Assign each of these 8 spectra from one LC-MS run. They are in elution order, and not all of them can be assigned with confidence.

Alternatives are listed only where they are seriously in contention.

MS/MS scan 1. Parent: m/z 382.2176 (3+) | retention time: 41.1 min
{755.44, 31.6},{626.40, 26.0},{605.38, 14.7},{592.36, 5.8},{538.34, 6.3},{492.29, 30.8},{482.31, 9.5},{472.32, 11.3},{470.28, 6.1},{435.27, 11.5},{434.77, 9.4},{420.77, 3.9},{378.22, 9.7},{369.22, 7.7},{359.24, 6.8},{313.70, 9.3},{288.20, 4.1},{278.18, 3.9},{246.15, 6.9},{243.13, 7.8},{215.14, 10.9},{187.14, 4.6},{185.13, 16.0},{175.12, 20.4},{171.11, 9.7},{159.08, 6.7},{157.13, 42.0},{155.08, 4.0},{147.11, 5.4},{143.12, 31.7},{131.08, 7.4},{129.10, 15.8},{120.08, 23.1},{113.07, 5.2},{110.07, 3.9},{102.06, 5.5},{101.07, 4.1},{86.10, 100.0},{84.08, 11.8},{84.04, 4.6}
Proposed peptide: AVFIINPENK 90%
Molecular formula: C53H85N13O15; Bonds covered: 4 of 9; From protein: Peroxiredoxin (PTTT1_LOCUS34618, A0A8J9T9Z3); Taxon: Phaeodactylum tricornutum
Annotated peaks: 147.11 -> y1 +K, 131.08 -> y2^2+ +N, 171.11 -> b2 +AV, 755.44 -> b7, 129.10 -> y1-H2O, 143.12 -> a2, 84.04 -> immonium E-H2O, 84.08 -> immonium K-NH3, 86.10 -> immonium L/I, 102.06 -> immonium E, 120.08 -> immonium F

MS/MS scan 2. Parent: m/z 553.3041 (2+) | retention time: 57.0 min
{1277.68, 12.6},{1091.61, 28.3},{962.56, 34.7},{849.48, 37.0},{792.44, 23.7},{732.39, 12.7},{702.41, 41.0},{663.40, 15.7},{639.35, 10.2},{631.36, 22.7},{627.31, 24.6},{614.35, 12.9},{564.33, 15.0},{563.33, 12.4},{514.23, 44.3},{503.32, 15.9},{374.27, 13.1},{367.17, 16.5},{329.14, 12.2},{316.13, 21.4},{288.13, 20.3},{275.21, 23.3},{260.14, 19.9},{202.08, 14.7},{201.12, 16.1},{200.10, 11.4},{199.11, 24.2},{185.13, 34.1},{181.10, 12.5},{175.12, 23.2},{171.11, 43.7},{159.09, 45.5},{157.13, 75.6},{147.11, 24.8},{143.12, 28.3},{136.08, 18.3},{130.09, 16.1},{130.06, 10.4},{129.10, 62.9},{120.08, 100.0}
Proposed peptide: SGGLEVLAGFR 90%
Molecular formula: C49H80N14O15; Bonds covered: 3 of 10; From protein: Beta-adaptin appendage C-terminal subdomain domain-containing protein (PtAP1/2beta, B7S4C6); Taxon: Phaeodactylum tricornutum
Annotated peaks: 175.12 -> y1 +R, 563.33 -> y5, 202.08 -> b3 +SGG, 120.08 -> immonium F

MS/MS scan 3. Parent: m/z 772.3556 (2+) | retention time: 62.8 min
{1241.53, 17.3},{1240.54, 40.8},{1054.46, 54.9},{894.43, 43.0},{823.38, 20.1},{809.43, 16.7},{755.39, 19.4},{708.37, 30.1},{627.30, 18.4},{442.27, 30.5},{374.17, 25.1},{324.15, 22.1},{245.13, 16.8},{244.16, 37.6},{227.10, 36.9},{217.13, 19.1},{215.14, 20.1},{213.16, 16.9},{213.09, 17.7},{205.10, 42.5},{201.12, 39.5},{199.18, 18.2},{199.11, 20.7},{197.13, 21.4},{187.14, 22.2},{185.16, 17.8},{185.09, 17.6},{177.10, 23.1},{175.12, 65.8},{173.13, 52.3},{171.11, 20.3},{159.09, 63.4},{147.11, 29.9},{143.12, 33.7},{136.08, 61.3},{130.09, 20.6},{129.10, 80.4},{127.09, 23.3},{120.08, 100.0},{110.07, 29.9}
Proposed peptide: GFVWC(cam)ADSFEVAR 99%
Molecular formula: C70H98N18O20S; Bonds covered: 7 of 12; From protein: CobW C-terminal domain-containing protein (PHATRDRAFT_42902, B7FPZ0); Taxon: Phaeodactylum tricornutum
Annotated peaks: 175.12 -> y1 +R, 708.37 -> y6, 823.38 -> y7 +D, 894.43 -> y8 +A, 1054.46 -> y9 +C(cam), 1240.54 -> y10 +W, 205.10 -> b2 +GF, 177.10 -> a2, 120.08 -> immonium F, 159.09 -> immonium W

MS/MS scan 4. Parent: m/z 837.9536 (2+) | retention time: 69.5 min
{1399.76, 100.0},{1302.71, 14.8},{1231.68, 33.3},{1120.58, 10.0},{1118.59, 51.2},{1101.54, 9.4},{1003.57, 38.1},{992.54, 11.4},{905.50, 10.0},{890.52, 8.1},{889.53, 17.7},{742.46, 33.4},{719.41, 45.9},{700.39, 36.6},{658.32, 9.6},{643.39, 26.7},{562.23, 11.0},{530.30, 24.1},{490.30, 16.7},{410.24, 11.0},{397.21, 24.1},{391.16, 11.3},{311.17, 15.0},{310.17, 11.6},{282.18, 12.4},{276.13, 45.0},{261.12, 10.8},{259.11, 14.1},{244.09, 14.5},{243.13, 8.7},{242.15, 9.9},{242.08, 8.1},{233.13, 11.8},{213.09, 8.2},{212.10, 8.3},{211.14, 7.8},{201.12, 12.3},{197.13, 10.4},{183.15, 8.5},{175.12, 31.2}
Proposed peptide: FQPAIDNFVLNLQR 99%
Molecular formula: C77H119N21O21; Bonds covered: 10 of 13; From protein: Proline dehydrogenase (PTTT1_LOCUS7017, A0A8J9RZQ4); Taxon: Phaeodactylum tricornutum
Annotated peaks: 175.12 -> y1 +R, 530.30 -> y4 +NLQ, 643.39 -> y5 +L, 742.46 -> y6 +V, 889.53 -> y7 +F, 1003.57 -> y8 +N, 1118.59 -> y9 +D, 1231.68 -> y10 +I, 1302.71 -> y11 +A, 1399.76 -> y12 +P, 700.39 -> y12^2+, 276.13 -> b2 +FQ, 259.11 -> b2-NH3, 242.15 -> int. LQ, 282.18 -> int. PAI, 397.21 -> int. PAID, 410.24 -> int. QPAI, 658.32 -> int. PAIDNF
Likely also present: QDFLEAEPYWDQSSVPVNVYK, 3+, precursor 838.73. Ions: 244.09 -> b2, 310.17 -> y2, 391.16 -> b3, 719.41 -> y6, 905.50 -> y8, 992.54 -> y9

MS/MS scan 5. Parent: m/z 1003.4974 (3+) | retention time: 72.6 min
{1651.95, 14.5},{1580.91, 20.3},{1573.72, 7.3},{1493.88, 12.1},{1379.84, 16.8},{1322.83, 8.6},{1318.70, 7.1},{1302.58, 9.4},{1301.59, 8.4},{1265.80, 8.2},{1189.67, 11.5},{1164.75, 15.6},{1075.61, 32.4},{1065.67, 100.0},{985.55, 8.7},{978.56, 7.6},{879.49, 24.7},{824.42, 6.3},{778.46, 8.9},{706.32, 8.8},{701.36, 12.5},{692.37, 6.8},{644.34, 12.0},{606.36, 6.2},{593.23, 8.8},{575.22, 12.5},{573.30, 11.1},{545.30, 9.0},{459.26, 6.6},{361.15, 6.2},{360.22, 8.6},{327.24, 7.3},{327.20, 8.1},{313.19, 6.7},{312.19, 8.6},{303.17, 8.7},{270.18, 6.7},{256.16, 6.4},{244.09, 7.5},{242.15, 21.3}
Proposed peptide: EGGYWIANEGAGTVGDIENPVTTANFVVK 90%
Molecular formula: C134H202N34O45; Bonds covered: 10 of 28; From protein: Phytase-like domain-containing protein (PHATRDRAFT_47612, B7G4A0); Taxon: Phaeodactylum tricornutum
Annotated peaks: 606.36 -> y5, 778.46 -> y7 +TA, 879.49 -> y8 +T, 978.56 -> y9 +V, 1075.61 -> y10 +P, 1189.67 -> y11 +N, 1318.70 -> y12 +E, 244.09 -> b3 +EGG, 593.23 -> b5 +YW, 706.32 -> b6 +I, 327.24 -> y3-H2O, 575.22 -> b5-H2O
Likely also present: VAAIASNGGTVPGLAVILVGAR, 2+, precursor 1003.59. Ions: 242.15 -> b3, 303.17 -> y3, 1065.67 -> y11, 1164.75 -> y12, 1265.80 -> y13, 1379.84 -> y15, 1493.88 -> y16, 1580.91 -> y17, 1651.95 -> y18

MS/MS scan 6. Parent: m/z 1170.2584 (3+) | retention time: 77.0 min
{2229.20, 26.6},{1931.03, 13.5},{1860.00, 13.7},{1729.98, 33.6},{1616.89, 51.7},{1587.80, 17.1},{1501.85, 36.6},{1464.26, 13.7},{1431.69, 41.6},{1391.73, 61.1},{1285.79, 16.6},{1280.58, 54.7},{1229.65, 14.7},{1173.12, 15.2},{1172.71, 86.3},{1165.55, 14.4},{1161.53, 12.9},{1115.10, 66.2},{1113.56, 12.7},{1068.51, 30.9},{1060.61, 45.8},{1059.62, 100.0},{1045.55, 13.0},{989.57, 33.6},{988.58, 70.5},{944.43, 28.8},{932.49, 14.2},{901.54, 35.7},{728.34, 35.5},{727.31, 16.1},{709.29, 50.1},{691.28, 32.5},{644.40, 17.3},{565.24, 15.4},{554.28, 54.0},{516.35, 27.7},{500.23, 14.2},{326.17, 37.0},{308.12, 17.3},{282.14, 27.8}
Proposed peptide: YGSFGAGSPEVLDPTTAEIDTDILASSAVQGALKK 90%
Molecular formula: C154H246N38O55; Bonds covered: 14 of 34; From protein: Uncharacterized protein (PHATRDRAFT_33928, B7FU92); Taxon: Phaeodactylum tricornutum
Annotated peaks: 516.35 -> y5, 644.40 -> y6 +Q, 901.54 -> y9 +SAV, 988.58 -> y10 +S, 1059.62 -> y11 +A, 1172.71 -> y12 +L, 1285.79 -> y13 +I, 1501.85 -> y15 +TD, 1616.89 -> y16 +D, 1729.98 -> y17 +I, 2229.20 -> y22, 1115.10 -> y22^2+, 1391.73 -> y27^2+, 308.12 -> b3 +YGS, 727.31 -> b8, 1165.55 -> b12, 1280.58 -> b13 +D, 565.24 -> b6-H2O, 709.29 -> b8-H2O, 326.17 -> int. PEV, 554.28 -> int. PEVLD

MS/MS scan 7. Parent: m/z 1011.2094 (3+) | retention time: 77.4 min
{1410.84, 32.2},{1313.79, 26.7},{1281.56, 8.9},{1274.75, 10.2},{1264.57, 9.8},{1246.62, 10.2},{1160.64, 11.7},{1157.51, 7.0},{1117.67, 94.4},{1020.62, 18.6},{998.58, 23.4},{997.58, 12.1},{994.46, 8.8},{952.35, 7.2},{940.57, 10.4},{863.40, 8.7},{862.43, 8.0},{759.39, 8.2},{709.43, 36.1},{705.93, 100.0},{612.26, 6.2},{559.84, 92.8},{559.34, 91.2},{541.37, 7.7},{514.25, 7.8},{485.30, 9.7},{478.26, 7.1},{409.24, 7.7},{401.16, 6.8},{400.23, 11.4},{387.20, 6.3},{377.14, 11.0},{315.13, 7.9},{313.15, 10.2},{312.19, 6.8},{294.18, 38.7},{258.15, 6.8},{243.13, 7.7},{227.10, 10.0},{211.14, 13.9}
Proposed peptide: YFGSLPSQPSDTLVEPPVPPLTPVLPQR 60%
Annotated peaks: 400.23 -> y3 +PQR, 709.43 -> y6 +PVL, 1020.62 -> y9 +PLT, 1117.67 -> y10 +P, 559.34 -> y10^2+, 1313.79 -> y12 +PV, 1410.84 -> y13 +P, 705.93 -> y13^2+, 863.40 -> b8-NH3, 211.14 -> int. LP, 227.10 -> int. EP, 258.15 -> int. GSL, 294.18 -> int. PPV, 312.19 -> int. PLT, 313.15 -> int. PSQ, 401.16 -> int. PSDT, 409.24 -> int. PPLT, 514.25 -> int. PSDTL, 612.26 -> int. PSQPSD, 559.84 -> y10^2+ isotope

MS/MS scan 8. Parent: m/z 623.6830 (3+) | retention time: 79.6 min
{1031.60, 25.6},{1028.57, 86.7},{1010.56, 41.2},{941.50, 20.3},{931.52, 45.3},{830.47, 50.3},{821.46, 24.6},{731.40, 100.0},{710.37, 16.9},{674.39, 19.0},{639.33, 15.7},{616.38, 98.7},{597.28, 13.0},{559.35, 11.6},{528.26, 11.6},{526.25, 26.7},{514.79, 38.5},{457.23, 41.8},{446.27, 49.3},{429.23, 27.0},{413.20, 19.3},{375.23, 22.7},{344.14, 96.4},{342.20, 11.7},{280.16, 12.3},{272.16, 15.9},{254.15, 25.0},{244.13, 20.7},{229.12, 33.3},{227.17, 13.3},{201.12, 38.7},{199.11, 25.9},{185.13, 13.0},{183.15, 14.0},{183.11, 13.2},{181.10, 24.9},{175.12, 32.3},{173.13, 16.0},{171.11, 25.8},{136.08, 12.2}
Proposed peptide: IDDIIASLPTVDGLASLR 99%
Molecular formula: C82H141N21O28; Bonds covered: 12 of 17; From protein: Uncharacterized protein (PHATRDRAFT_54869, B7G685); Taxon: Phaeodactylum tricornutum
Annotated peaks: 175.12 -> y1 +R, 375.23 -> y3 +SL, 446.27 -> y4 +A, 559.35 -> y5 +L, 616.38 -> y6 +G, 731.40 -> y7 +D, 830.47 -> y8 +V, 931.52 -> y9 +T, 1028.57 -> y10 +P, 514.79 -> y10^2+, 229.12 -> b2 +ID, 344.14 -> b3 +D, 457.23 -> b4 +I, 1010.56 -> y10-H2O, 710.37 -> b7-H2O, 201.12 -> a2, 429.23 -> a4, 171.11 -> int. GL, 181.10 -> int. PT-H2O, 185.13 -> int. IA, 199.11 -> int. PT, 227.17 -> int. II, 254.15 -> int. IAS-H2O, 272.16 -> int. IAS, 342.20 -> int. DII, 413.20 -> int. PTVD

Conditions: Origin (species): Phaeodactylum tricornutum. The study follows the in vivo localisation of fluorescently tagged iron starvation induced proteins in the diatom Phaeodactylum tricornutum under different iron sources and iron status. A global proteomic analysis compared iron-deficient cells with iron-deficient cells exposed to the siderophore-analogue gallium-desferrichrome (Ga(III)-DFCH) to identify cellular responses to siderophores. Experimental condition: material: cells. Proteins were subjected to digestion with trypsin. The experiment used Q Exactive Plus as its mass spectrometer.